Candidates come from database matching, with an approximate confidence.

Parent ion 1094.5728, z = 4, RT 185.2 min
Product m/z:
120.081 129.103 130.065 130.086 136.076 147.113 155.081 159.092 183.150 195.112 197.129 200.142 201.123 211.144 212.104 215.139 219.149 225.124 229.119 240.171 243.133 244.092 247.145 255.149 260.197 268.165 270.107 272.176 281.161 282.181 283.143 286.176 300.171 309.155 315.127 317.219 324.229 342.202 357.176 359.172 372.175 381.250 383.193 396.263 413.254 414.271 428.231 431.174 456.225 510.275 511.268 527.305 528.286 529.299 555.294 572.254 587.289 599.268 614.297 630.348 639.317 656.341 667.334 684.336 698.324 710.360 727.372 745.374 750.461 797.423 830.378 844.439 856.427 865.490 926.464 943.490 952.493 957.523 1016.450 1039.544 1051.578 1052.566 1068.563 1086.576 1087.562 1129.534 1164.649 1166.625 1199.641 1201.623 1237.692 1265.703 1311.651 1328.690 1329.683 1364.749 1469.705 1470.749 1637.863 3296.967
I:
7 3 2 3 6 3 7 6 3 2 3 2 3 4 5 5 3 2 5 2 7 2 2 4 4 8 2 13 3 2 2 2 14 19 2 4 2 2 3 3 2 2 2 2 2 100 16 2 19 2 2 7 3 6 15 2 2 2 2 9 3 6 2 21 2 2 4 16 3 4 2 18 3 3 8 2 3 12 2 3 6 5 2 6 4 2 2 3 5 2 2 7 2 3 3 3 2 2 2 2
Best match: WLIDQAEC(+57.02)IVTLWDNRPIAVVPPNFVELEIVDTDPGLK
Posterior probability: 0.99
Mods: carbamidomethylation on C8
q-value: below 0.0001
From protein: Elongation factor P (efp, B4EXC9)
Organism: Proteus mirabilis
Peak assignments: y1+ (147.113), y2+ (260.197), y3+ (317.219), y4+ (414.271), y5+ (529.299), y6+ (630.348), y7+ (745.374), y8+ (844.439), y9+ (957.523), y10+ (1086.576), y11+ (1199.641), y12+ (1328.690), b2+ (300.171), b3+ (413.254), b4+ (528.286), b5+ (656.341), b6+ (727.372), b7+ (856.427), b8+ (1016.450), b9+ (1129.534), y1-H2O+ (129.103), y1-NH3+ (130.086), y4-H2O+ (396.263), y10-H2O+ (1068.563), b4-H2O+ (510.275), b5-NH3+ (639.317), b6-NH3+ (710.360), b11-H2O+ (1311.651), a2+ (272.176), internal-PG (155.081), internal-PI-CO (183.150), internal-PP (195.112), internal-VP (197.129), internal-VT (201.123), internal-PI (211.144), internal-PN (212.104), internal-TL (215.139), internal-FV-CO (219.149), internal-EL-H2O (225.124), internal-ID (229.119), internal-EL (243.133), internal-DQ (244.092), internal-FV (247.145), internal-PGL (268.165), internal-DPG (270.107), internal-PIA (282.181), internal-PPN (309.155), internal-LID (342.202), internal-IDQ (357.176), internal-PNF (359.172), internal-ELE (372.175), internal-PIAV (381.250), internal-DPGL (383.193), internal-VDTD (431.174), internal-PPNF (456.225), internal-PPNFV (555.294), internal-WDNR (572.254), internal-PPNFVE (684.336), imm(F) (120.081), imm(W) (159.092), y12+ isotope (1329.683)

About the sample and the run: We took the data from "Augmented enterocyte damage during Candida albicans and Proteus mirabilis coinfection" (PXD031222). The study's record names Candida albicans and Proteus mirabilis HI4320. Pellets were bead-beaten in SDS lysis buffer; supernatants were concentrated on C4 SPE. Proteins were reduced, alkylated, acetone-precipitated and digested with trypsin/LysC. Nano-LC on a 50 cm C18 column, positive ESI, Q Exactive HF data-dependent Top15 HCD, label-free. Recorded for this sample: strain: HI4320; medium: KBM cell culture medium; treatment: none (unconditioned medium); time: 5 h. Proteolysis: trypsin. The peptides were measured on Q Exactive HF.